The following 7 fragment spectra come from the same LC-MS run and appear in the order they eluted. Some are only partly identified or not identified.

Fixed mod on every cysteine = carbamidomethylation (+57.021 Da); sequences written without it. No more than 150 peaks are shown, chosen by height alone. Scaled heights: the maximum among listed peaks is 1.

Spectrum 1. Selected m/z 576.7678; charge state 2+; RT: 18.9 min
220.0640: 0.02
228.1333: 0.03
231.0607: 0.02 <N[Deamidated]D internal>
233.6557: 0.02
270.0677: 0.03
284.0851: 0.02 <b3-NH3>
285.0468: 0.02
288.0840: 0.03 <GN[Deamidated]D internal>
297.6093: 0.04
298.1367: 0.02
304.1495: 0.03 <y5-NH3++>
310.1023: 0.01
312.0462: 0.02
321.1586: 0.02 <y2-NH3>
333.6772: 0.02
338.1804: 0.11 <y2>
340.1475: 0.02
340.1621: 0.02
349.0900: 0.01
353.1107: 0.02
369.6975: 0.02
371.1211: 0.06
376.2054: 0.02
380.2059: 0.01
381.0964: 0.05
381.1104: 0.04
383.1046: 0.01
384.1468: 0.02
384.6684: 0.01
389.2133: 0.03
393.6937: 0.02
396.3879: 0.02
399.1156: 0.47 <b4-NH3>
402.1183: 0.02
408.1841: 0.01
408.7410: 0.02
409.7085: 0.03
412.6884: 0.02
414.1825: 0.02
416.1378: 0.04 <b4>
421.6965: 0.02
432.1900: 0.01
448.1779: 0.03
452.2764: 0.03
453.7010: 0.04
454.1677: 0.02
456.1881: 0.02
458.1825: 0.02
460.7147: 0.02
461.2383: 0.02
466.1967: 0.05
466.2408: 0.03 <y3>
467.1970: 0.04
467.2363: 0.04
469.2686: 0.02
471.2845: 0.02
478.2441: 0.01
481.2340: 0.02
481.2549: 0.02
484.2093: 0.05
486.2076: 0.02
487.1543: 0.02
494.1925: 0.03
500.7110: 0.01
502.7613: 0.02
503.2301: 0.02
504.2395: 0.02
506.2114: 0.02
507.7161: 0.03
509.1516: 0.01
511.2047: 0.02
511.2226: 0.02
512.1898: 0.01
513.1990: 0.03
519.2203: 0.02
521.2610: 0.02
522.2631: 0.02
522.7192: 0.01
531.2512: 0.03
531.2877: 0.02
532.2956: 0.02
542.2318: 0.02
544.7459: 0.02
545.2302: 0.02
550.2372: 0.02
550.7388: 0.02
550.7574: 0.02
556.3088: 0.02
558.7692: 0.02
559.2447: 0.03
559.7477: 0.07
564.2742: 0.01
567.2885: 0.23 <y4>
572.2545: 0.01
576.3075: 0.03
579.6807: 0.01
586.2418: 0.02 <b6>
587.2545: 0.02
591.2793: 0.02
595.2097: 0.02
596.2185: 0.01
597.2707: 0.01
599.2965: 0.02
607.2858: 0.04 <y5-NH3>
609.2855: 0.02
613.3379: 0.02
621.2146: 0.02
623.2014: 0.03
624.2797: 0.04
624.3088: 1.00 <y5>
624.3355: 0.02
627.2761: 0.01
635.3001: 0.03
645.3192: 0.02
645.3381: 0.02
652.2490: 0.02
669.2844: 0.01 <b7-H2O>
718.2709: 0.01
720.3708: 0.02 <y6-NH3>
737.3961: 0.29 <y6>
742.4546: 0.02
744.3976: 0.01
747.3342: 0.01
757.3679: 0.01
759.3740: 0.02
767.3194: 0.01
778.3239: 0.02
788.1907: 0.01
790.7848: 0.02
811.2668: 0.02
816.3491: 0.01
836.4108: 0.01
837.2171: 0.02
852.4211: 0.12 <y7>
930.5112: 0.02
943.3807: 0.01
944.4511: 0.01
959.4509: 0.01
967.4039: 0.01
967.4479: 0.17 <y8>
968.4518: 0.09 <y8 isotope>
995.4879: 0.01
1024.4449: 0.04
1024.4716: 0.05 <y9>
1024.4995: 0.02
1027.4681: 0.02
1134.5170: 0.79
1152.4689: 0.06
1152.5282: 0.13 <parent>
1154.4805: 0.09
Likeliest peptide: QGN[Deamidated]DIGTQYR (confident, 99%)
Mods: deamidation on N3
Formula: C47H73N15O19
Mass error: +0.3 ppm
Bonds covered: 8 of 9
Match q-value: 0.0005
Source protein: Peptide methionine sulfoxide reductase MsrA 1 (msrA1, Q9A9I6)

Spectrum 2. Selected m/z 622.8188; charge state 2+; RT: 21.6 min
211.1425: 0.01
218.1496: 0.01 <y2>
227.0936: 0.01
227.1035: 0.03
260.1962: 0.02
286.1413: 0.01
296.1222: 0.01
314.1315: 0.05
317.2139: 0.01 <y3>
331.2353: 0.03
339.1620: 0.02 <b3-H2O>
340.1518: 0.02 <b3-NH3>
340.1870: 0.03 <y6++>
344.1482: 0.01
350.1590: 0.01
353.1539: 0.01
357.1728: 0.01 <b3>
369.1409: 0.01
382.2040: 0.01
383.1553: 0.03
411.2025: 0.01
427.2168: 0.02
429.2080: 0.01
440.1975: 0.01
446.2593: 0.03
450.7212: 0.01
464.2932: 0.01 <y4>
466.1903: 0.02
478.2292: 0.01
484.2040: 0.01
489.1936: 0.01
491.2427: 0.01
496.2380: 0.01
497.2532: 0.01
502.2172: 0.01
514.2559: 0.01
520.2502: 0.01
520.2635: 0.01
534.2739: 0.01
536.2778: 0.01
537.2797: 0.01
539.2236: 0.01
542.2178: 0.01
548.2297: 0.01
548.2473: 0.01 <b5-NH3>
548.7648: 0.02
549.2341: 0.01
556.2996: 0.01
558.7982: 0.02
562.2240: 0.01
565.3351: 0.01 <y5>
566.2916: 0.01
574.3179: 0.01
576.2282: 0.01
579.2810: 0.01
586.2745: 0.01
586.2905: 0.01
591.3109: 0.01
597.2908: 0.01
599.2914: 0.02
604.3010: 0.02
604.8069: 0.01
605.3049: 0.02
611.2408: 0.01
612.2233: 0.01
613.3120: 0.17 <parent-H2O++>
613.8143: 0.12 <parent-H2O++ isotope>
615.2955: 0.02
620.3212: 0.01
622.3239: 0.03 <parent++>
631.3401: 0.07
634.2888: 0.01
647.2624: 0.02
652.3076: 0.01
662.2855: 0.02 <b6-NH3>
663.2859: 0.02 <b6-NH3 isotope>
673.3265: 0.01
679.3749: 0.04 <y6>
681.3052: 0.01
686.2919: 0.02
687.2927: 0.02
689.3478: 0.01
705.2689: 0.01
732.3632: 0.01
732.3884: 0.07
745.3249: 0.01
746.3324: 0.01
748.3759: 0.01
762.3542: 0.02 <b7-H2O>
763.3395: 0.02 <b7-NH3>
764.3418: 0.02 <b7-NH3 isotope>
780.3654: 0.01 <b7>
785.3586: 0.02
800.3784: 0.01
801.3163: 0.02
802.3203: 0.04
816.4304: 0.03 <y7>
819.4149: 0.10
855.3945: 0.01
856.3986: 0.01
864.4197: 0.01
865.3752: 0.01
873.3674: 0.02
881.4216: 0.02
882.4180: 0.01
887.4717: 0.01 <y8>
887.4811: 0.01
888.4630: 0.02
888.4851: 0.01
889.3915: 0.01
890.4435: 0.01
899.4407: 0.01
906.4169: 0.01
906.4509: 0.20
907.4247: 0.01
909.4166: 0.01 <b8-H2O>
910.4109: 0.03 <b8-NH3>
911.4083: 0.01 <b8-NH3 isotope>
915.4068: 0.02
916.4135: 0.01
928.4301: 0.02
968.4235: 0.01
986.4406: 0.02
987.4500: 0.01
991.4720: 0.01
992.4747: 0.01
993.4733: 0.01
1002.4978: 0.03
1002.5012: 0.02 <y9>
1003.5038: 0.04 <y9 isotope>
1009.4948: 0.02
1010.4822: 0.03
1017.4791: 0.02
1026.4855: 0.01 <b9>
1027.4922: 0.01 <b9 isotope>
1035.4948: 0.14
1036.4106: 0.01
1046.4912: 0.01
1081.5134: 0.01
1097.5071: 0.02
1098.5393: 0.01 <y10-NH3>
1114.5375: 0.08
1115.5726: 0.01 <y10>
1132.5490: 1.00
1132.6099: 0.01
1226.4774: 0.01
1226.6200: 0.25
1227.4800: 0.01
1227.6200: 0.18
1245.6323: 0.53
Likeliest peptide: QIDAHNTFVAK selected as M+1 (likely, 70%); or Q[Deamidated]IDAHNTFVAK (unlikely, 5%)

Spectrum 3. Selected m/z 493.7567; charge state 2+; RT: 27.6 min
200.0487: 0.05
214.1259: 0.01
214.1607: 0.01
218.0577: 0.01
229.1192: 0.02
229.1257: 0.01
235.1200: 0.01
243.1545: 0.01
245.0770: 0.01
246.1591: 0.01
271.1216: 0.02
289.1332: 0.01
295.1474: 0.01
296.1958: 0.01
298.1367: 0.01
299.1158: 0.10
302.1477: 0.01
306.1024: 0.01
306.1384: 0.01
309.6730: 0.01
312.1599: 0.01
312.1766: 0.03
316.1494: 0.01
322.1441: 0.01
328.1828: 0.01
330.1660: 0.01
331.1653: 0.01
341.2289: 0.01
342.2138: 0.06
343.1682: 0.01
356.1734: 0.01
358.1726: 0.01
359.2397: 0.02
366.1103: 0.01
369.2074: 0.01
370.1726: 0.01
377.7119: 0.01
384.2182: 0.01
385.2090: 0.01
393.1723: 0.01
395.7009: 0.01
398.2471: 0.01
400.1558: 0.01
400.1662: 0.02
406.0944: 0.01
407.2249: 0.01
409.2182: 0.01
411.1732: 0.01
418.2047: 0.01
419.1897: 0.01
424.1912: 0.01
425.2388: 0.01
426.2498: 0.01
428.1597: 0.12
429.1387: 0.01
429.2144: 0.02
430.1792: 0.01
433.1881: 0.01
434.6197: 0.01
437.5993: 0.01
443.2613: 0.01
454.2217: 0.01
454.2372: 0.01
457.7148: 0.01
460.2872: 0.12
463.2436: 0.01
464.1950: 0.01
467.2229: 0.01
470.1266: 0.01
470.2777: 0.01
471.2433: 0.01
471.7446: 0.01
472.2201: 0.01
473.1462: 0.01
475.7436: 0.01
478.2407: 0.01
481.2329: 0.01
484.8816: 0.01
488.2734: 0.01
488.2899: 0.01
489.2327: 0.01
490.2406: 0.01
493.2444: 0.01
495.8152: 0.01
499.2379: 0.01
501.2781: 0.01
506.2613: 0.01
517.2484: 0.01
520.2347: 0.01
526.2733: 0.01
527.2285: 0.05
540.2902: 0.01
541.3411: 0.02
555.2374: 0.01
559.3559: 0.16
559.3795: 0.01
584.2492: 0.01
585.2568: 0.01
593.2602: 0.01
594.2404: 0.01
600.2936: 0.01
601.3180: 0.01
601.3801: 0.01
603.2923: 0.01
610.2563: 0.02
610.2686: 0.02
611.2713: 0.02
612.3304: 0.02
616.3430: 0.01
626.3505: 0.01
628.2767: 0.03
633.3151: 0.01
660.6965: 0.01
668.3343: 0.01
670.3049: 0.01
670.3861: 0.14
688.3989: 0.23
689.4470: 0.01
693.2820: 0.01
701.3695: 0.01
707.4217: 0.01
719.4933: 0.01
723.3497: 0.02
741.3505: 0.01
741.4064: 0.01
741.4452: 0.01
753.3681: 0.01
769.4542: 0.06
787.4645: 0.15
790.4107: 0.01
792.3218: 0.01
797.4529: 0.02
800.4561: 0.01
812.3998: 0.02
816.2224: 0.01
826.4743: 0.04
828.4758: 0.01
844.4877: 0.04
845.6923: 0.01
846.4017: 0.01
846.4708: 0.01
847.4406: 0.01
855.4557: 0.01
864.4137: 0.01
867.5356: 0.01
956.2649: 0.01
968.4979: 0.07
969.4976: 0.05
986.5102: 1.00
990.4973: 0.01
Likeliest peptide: no reliable match

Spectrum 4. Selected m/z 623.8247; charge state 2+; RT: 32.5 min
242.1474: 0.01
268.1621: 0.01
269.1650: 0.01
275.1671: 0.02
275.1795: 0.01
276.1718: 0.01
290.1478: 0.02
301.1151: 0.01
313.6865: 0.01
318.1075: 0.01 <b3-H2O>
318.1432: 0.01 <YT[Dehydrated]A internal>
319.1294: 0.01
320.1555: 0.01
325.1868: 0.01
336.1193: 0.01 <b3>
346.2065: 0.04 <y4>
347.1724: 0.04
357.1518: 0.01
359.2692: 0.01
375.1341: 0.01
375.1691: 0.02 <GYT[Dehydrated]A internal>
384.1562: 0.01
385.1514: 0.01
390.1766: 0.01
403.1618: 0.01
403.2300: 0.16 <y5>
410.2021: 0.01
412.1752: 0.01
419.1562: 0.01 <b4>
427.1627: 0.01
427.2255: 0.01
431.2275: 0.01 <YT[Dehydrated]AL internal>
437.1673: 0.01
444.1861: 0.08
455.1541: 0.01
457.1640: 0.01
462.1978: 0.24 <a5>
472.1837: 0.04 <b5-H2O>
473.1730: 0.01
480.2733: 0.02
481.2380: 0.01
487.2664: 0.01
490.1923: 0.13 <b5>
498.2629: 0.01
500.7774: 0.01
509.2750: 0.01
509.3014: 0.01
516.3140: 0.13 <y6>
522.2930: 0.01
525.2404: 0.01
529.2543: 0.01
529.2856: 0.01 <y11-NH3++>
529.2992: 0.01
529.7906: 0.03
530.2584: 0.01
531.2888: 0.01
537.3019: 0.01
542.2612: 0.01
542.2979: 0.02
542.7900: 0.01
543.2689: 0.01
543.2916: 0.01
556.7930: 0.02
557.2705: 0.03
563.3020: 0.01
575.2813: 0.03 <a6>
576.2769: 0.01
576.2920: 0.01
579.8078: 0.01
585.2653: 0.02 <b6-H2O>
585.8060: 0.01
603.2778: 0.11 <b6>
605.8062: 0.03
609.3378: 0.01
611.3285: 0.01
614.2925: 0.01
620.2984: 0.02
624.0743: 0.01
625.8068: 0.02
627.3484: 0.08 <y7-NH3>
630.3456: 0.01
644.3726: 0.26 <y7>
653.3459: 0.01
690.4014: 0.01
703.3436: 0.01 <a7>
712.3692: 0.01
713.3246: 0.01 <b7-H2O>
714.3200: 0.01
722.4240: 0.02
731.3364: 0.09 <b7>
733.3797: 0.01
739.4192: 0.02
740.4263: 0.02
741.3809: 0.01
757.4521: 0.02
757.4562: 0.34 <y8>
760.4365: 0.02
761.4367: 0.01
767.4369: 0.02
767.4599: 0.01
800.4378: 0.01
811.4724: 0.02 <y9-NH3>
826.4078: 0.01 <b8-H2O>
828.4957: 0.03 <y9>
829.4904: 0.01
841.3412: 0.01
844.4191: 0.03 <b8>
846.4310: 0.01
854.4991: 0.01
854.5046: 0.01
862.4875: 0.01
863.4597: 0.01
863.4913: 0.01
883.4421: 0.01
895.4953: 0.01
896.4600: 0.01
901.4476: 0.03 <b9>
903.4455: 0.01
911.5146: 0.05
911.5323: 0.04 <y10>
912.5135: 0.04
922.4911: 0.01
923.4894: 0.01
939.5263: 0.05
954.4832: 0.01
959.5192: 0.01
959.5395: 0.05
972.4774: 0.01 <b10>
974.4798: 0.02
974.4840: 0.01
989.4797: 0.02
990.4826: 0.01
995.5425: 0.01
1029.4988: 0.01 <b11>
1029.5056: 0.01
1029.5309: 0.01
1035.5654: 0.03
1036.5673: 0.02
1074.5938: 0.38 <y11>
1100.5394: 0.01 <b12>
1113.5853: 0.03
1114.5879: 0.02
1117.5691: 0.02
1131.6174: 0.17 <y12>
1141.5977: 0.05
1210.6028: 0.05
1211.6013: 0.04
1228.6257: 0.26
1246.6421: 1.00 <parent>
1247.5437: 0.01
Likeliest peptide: DGYT[Dehydrated]ALQLGAGAK (probable, 85%)
Mods: dehydration on T4
Formula: C55H87N15O18
Mass error: -0.4 ppm
Bonds covered: 12 of 12
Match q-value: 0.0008
Source protein: Large ribosomal subunit protein uL3 (rplC, Q9A8V3)

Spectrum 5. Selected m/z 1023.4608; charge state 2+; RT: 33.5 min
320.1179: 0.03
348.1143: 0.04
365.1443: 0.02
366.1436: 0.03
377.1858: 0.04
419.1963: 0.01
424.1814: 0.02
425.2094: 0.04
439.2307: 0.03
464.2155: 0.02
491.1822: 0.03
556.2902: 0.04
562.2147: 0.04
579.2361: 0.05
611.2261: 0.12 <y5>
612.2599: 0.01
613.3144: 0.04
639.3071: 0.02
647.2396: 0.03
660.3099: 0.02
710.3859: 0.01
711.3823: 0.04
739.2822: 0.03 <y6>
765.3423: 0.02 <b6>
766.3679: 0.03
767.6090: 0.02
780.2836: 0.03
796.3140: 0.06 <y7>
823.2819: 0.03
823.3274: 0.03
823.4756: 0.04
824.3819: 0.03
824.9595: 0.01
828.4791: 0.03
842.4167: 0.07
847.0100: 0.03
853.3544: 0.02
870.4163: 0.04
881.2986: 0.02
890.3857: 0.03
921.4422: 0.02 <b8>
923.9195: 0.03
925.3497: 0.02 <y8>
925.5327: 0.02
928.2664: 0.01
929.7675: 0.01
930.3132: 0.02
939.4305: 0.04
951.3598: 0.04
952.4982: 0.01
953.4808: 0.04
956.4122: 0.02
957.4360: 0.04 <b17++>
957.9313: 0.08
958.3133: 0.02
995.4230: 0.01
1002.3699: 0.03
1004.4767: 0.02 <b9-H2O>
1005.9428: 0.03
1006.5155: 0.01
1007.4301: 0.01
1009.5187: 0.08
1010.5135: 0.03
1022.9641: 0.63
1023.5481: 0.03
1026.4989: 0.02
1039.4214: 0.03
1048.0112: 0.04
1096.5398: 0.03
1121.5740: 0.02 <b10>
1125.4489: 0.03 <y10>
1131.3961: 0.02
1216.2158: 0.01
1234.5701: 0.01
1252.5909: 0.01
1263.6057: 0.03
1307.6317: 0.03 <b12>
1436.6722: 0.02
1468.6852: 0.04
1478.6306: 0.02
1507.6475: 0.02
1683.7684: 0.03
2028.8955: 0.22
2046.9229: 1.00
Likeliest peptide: KPYNDFGVTVEGQYGEEN (probable, 85%)
Mods: none
Formula: C90H128N22O33
Mass error: +2.8 ppm
Bonds covered: 7 of 17
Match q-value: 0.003
Source protein: TonB-dependent receptor (CCNA_00210, A0A0H3C4Q2)
Cleavage: one end was not made by the enzyme

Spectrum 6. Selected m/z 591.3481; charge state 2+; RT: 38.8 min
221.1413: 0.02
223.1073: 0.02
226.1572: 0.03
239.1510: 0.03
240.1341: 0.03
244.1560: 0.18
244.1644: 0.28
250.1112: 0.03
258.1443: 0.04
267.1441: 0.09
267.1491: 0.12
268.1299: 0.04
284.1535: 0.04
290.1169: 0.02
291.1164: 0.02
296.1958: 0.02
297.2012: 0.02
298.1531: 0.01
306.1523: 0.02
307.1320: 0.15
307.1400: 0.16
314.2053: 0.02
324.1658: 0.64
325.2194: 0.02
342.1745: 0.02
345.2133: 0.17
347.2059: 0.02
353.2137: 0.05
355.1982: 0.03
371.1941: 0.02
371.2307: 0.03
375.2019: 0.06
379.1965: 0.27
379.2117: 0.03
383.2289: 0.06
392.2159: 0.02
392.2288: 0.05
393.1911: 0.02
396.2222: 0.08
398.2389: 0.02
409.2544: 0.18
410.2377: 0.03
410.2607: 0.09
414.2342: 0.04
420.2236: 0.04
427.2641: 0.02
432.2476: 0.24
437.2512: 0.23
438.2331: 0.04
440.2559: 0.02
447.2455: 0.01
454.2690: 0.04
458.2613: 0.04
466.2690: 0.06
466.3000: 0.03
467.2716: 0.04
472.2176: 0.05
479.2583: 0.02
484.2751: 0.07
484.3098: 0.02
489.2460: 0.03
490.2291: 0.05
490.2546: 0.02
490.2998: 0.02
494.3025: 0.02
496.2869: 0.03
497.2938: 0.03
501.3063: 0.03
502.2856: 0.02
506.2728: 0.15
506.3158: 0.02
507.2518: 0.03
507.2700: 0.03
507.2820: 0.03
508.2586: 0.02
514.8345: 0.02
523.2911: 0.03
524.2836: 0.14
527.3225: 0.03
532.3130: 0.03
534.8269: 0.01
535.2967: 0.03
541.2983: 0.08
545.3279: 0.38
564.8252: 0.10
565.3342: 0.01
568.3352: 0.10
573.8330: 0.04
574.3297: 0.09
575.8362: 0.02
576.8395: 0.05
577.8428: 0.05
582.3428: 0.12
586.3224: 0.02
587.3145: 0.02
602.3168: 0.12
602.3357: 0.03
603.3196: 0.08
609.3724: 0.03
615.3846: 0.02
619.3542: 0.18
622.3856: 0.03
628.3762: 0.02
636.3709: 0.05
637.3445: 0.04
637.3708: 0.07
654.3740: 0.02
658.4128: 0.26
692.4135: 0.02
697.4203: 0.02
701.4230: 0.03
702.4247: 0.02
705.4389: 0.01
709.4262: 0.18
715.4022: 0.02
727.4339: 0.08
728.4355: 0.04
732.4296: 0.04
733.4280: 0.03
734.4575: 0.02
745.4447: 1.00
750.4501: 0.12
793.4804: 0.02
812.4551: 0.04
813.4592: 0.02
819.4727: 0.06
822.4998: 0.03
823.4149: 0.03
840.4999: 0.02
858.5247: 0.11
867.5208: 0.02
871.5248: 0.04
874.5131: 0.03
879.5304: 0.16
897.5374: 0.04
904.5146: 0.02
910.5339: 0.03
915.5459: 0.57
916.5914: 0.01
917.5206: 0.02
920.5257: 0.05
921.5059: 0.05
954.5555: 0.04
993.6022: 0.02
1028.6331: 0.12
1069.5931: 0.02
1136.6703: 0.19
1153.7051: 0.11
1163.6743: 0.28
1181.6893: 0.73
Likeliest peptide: unknown

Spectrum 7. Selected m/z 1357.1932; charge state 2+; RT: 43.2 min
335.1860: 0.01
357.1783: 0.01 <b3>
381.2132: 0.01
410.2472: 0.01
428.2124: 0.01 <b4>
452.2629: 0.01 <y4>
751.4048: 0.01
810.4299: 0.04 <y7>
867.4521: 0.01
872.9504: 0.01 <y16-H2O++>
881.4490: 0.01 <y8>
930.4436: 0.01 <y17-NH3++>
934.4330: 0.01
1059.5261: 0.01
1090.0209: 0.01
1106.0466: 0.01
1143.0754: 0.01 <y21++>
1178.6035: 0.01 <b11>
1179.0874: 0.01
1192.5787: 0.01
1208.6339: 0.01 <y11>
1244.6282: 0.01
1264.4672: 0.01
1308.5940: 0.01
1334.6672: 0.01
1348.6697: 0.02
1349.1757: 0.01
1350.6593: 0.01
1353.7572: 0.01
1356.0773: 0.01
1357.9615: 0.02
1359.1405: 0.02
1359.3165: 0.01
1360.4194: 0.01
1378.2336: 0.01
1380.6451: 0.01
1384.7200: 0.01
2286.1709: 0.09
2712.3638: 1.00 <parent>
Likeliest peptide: DQIAPPTINLDNPDVEVAMNLAPHK selected as M+1 (possible, 55%)

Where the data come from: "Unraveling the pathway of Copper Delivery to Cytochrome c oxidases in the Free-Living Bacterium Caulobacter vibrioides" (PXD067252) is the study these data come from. The sample analysed here came from Caulobacter vibrioides NA1000. The sample: strain: NA1000; material: whole cells. Enzyme: trypsin. For these measurements the instrument was timsTOF Pro.